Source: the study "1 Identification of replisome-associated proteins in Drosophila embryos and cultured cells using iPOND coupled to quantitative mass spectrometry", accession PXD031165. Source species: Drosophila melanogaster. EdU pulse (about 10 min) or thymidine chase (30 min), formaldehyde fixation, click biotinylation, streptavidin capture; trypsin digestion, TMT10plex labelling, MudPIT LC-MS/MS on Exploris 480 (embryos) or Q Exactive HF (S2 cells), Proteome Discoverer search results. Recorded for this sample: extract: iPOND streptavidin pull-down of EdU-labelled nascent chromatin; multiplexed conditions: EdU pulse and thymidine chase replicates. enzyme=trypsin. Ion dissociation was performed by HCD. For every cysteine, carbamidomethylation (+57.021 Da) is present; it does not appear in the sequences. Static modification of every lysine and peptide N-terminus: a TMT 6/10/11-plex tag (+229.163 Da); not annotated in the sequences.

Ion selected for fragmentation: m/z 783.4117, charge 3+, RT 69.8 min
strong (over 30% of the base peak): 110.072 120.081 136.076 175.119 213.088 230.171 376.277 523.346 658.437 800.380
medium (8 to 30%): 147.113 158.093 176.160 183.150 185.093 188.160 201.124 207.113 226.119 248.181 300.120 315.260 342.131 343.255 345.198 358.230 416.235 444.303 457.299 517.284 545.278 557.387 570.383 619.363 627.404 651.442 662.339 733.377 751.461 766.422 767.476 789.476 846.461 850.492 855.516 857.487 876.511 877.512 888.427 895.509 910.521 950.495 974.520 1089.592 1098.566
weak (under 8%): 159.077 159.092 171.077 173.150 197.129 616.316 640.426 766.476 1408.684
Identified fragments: imm Y 136.076 | y1-NH3 158.093 | y1 175.119 | intact tag 230.171 | a1 315.260 | b1 343.255 | b4 662.339 | b5 733.377 | b6 846.461 | y8 888.427 | b7-CH4SO 910.521 | b7 974.520 | y10 1098.566
Best match: IGM(+15.99)DALQIYPISQANANQR
Assignment confidence: 0.90
Molecular formula: C98[13C]4H167N28[15N]O32S
Monoisotopic mass: 2347.2157 Da
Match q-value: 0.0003
Residues whose order the peaks leave open: G2-D4, I8-Y9, P10-I11, S12-Q18